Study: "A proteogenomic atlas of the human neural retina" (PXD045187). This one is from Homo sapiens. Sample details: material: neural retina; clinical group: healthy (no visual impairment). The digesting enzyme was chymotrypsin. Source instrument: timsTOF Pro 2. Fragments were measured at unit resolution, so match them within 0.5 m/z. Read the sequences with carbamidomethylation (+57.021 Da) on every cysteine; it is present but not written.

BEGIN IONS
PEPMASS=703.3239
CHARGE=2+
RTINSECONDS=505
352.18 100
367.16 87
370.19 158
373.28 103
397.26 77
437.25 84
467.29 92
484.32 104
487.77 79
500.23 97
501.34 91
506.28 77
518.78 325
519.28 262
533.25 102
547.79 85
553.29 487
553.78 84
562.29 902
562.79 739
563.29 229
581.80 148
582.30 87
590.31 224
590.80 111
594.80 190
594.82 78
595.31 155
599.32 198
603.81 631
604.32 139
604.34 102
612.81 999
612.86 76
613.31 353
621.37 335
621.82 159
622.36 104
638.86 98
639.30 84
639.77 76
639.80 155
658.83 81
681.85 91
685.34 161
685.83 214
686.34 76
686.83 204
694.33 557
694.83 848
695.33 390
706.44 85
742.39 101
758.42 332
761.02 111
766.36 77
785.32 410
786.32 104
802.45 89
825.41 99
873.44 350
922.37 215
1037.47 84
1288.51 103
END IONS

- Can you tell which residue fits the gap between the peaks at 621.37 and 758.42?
  Spacing 137.05 -> histidine (H), residue mass 137.06.

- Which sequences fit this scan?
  {"KNLQHHDYSTY": 0.99}

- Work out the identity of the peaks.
  352.18 [y3-18], 370.19 [y3], 437.25 [b7^2], 467.29 [b4-17], 484.32 [b4], 518.78 [b8^2], 533.25 [y4], 562.29 [b9^2], 582.30 [y9^2], 604.32 [b5-17], 612.81 [b10^2], 621.37 [b5], 639.30 [y10^2], 694.33 [prec-18^2], 758.42 [b6], 785.32 [y6], 786.32 [y6+i], 873.44 [b7], 922.37 [y7]

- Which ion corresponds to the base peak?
  It is b10^2 at m/z 612.81: the first 10 residues (KNLQHHDYST), charge 2+.